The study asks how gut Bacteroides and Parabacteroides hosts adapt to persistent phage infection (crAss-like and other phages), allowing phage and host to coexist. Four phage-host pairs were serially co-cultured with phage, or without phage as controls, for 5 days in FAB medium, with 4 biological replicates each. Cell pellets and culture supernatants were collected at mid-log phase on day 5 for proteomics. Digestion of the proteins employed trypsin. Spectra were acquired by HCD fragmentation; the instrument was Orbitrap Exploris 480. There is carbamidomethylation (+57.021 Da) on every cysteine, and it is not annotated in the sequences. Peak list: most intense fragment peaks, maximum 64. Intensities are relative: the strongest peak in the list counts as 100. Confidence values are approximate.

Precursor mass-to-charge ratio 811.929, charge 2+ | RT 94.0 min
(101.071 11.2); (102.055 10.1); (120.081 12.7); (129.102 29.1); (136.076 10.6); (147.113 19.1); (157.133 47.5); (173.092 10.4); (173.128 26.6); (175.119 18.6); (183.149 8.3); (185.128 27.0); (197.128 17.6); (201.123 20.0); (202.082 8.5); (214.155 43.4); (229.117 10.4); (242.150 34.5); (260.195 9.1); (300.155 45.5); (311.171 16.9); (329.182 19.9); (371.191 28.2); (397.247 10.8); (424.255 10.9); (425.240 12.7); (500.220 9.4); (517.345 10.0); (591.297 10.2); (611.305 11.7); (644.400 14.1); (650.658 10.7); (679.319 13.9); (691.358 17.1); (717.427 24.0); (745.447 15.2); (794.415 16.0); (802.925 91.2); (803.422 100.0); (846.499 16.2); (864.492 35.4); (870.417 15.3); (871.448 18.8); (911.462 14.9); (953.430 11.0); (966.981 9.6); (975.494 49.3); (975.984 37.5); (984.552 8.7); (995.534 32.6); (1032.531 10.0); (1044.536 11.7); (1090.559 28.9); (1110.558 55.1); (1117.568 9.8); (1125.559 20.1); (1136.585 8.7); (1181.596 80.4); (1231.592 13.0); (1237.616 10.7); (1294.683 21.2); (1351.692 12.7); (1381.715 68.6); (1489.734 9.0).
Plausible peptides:
1) QLSIADMFAETIKR	very strong, 99%
Modifications: none | Chemical formula: C71H119N19O22S | Explained intensity: 54% | Bonds covered: 9 of 13 | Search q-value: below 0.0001 | Measured neutral mass: 1621.843 Da
Fragment ions:
(101.071 11.2) (a1); (102.055 10.1) (imm. E); (120.081 12.7) (imm. F); (129.102 29.1) (n/a); (136.076 10.6) (n/a); (147.113 19.1) (n/a); (157.133 47.5) (n/a); (173.092 10.4) (n/a); (173.128 26.6) (LS-CO internal); (175.119 18.6) (y1); (183.149 8.3) (n/a); (185.128 27.0) (n/a); (197.128 17.6) (n/a); (201.123 20.0) (LS internal); (202.082 8.5) (n/a); (214.155 43.4) (a2); (229.117 10.4) (n/a); (242.150 34.5) (b2); (260.195 9.1) (n/a); (300.155 45.5) (n/a); (311.171 16.9) (b3-H2O); (329.182 19.9) (b3); (371.191 28.2) (n/a); (397.247 10.8) (n/a); (424.255 10.9) (b4-H2O); (425.240 12.7) (b4-NH3); (500.220 9.4) (n/a); (517.345 10.0) (y4); (591.297 10.2) (y10²⁺); (611.305 11.7) (b6-NH3); (644.400 14.1) (n/a); (650.658 10.7) (n/a); (679.319 13.9) (n/a); (691.358 17.1) (y12²⁺); (717.427 24.0) (y6); (745.447 15.2) (n/a); (794.415 16.0) (n/a); (802.925 91.2) (precursor-H2O²⁺); (803.422 100.0) (precursor-NH3²⁺); (846.499 16.2) (n/a); (864.492 35.4) (y7); (870.417 15.3) (n/a); (871.448 18.8) (n/a); (911.462 14.9) (n/a); (953.430 11.0) (n/a); (966.981 9.6) (n/a); (975.494 49.3) (n/a); (975.984 37.5) (n/a); (984.552 8.7) (n/a); (995.534 32.6) (y8); (1032.531 10.0) (n/a); (1044.536 11.7) (n/a); (1090.559 28.9) (n/a); (1110.558 55.1) (y9); (1117.568 9.8) (n/a); (1125.559 20.1) (n/a); (1136.585 8.7) (n/a); (1181.596 80.4) (y10); (1231.592 13.0) (n/a); (1237.616 10.7) (n/a); (1294.683 21.2) (y11); (1351.692 12.7) (n/a); (1381.715 68.6) (y12); (1489.734 9.0) (n/a).
Apparently also in the isolation window: ALDALEGFKGDNIDETTGVDIIK (3+, m/z 812.08): 147.113 is y1; 185.128 is b2; 260.195 is y2; 300.155 is b3; 371.191 is b4; 644.400 is y6; 745.447 is y7; 1090.559 is y10; 1231.592 is b12; 1489.734 is y14